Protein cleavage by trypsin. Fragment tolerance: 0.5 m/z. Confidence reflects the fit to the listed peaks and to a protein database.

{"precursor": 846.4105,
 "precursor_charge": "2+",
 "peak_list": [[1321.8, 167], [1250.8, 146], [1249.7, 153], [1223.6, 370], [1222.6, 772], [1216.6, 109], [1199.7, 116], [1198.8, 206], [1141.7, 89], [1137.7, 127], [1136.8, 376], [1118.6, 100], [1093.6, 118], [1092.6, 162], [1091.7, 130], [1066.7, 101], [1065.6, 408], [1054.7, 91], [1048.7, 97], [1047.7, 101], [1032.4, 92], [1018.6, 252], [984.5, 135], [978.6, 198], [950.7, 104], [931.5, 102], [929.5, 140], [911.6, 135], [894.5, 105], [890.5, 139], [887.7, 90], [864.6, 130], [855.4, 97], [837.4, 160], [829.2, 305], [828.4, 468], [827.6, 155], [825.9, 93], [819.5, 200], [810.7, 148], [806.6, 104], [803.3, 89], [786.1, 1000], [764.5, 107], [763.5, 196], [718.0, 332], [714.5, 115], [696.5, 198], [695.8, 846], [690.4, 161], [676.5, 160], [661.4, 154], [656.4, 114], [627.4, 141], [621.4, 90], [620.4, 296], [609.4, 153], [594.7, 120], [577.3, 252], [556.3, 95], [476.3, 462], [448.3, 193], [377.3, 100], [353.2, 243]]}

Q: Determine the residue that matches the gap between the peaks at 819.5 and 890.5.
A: Gap: 71.0 | Match: alanine (A) | Residue mass: 71.0

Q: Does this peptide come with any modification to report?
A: Yes, this peptide has oxidation on M6.

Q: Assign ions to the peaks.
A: y3 +AMR 377.3, y4 +A 448.3, y5 +E 577.3, y6 +L 690.4, y7 +E 819.5, y8 +A 890.5, y9 +Q 1018.6, y11 +GM[Oxidation] 1222.6, y12 +V 1321.8, y12++ 661.4, y13++ +L 718.0, b6-H2O 656.4, b8-H2O 855.4, b9-H2O 984.5, parent-H2O++ 837.4, y11 isotope 1223.6

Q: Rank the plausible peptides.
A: EQLVGM[Oxidation]QAELEAAMR
Est. probability: 0.99

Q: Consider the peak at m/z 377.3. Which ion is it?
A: At m/z 377.3: y3, corresponding to the last 3 residues (AMR), charge 1+.

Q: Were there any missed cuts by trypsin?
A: Missed sites: 0.